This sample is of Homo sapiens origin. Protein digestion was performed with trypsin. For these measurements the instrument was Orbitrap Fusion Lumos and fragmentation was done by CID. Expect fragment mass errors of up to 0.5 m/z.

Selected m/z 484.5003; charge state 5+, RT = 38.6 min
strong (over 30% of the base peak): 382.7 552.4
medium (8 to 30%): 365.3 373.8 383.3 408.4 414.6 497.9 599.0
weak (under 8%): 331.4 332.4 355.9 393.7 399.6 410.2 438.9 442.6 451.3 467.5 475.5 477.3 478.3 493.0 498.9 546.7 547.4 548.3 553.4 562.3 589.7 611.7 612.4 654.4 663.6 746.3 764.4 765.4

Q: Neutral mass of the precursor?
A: 2417.465 Da, found by subtracting 1.00728 from the m/z and multiplying the difference by 5.

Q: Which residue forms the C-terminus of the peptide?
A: Residue: lysine (K).

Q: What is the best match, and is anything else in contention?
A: (tmtpro)-AGEK(tmtpro)VEK(tmtpro)PDTK(tmtpro)
Match confidence: 0.99

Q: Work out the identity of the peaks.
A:
451.3: y1
552.4: y2
764.4: y4
382.7: y4++
599.0: y5++
663.6: y6++
562.3: b3
497.9: b4++
547.4: b5++
553.4: y2 iso1
765.4: y4 iso1

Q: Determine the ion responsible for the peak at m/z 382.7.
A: mz=382.7; ion=y4++; description=the last 4 residues (PDTK), charge 2+

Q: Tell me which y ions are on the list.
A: y1, y2, y4, y5 and y6.